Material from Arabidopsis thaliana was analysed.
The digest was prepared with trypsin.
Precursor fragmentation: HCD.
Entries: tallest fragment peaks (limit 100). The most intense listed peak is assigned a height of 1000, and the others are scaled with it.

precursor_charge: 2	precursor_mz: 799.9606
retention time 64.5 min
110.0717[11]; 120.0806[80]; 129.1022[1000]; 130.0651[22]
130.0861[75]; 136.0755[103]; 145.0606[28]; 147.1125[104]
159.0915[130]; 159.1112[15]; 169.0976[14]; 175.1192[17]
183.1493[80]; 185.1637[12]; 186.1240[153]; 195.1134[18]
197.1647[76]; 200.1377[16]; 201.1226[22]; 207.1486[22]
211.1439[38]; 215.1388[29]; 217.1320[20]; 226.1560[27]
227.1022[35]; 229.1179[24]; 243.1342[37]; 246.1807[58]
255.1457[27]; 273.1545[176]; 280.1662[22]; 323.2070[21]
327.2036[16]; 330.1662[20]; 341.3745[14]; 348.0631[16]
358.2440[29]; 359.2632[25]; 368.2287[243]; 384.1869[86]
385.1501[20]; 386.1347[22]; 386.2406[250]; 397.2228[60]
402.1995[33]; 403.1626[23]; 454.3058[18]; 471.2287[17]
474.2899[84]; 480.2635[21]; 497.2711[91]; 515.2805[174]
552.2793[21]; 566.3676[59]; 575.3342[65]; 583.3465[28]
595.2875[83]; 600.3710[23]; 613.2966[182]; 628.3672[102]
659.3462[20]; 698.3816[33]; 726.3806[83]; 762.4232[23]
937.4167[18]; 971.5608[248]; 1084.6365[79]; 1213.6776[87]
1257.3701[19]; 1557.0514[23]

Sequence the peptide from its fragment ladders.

Given a precursor m/z of 799.9606 and a charge of 2+, the neutral mass equals 1597.907 Da.

y series read C-terminus first; origin at water plus a proton (19.018):
y1 147.1125: +128.0947 = K
y2 246.1807: +99.0682 = V
y3 359.2632: +113.0825 = L/I
y4 474.2899: +115.0267 = D
y5 575.3342: +101.0443 = T
y? 971.5608: +396.2266 = an unread stretch
y? 1084.6365: +113.0757 = L/I
y? 1213.6776: +129.0411 = E
Remaining mass between the last y ion and MH+: 385.24 = an unread stretch

With a proton (1.007) as the starting point, the b ladder from the N-terminus reads:
b2 145.0606: +144.0533 = perhaps G + S (order unknown)
b3 273.1545: +128.0939 = K
b4 386.2406: +113.0861 = L/I
b5 515.2805: +129.0399 = E
b6 628.3672: +113.0867 = L/I

These steps get as far as [144.0533]KLEL[396.2266]TDLVK, leaving the gaps open. L stands for leucine or isoleucine, which have the same mass.

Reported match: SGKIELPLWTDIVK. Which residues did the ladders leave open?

SG accounts for the 144.0533 gap (calc. 144.053).
PLW accounts for the 396.2266 gap (calc. 396.216).
Whole peptide: calculated 1597.908 Da, measured 1597.907.

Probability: 99%
Marked peaks:
y1-H2O: 129.10
y1-NH3: 130.09
b2: 145.06
y1: 147.11
imm W: 159.09
int LP-CO: 183.15
int GK: 186.12
int DI-CO: 201.12
int LP: 211.14
int IE-CO: 215.14
int DI: 229.12
int IE: 243.13
y2: 246.18
b3-H2O: 255.15
b3: 273.15
int TDI: 330.17
a4: 358.24
y3: 359.26
b4-H2O: 368.23
int WTD-H2O: 385.15
b4: 386.24
int PLW: 397.22
int WTD: 403.16
y4: 474.29
b5-H2O: 497.27
b5: 515.28
y5: 575.33
a6: 600.37
int PLWTD: 613.30
b6: 628.37
int PLWTDI: 726.38
y8: 971.56
y9: 1084.64
y10: 1213.68